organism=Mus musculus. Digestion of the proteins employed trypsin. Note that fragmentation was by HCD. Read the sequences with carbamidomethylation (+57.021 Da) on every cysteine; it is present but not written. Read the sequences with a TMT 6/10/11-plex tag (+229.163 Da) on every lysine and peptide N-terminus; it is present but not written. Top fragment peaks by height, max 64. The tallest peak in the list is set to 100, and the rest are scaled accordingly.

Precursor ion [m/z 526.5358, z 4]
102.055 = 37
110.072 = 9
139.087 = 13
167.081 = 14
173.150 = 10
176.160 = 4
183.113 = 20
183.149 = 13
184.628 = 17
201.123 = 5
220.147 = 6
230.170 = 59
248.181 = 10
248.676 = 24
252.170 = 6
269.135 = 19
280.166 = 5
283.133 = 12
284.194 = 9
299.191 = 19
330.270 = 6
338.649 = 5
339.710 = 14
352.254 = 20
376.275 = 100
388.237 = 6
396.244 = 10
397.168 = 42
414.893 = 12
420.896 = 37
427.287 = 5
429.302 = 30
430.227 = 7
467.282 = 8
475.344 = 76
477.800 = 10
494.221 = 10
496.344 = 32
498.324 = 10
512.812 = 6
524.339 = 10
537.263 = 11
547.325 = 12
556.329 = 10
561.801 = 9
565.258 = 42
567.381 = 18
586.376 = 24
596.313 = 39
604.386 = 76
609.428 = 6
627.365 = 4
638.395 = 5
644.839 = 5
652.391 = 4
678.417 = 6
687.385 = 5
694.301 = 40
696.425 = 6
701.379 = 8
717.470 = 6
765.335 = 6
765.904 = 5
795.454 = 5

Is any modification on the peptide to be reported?
Yes. Modification list: phosphorylation on S1 and phosphorylation on S7.

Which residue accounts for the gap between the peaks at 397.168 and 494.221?
gap=97.053; residue=proline (P); residue mass=97.053

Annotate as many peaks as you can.
- imm E, 102.055
- cleaved tag, 230.170
- y(1), 376.275
- b(2)-H3PO4, 396.244
- b(1), 397.168
- internal AK, 429.302
- b(3)-H3PO4, 467.282
- y(2), 475.344
- b(2), 494.221
- b(6)-H3PO4(2+), 512.812
- a(3), 537.263
- b(6)(2+), 561.801
- b(3), 565.258
- y(3)-H2O, 586.376
- y(3), 604.386
- b(8)-H3PO4(2+), 644.839
- b(4), 694.301
- b(9)-H3PO4(2+), 701.379
- y(4), 717.470
- b(5), 765.335
- b(10)-H3PO4(2+), 765.904

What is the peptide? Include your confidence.
S(ph)PAEAKS(ph)PIEVK [99%]

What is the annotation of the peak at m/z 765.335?
m/z 765.335 is assigned as b(5), that is, the first 5 residues (SPAEA), charge 1+.

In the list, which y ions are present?
y1, y2, y3 and y4.

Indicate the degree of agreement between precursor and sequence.
The mass error is +5.1 ppm, as the calculated m/z is 526.5331.

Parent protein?
Neurofilament heavy polypeptide (Nefh, P19246), residues 757 to 768.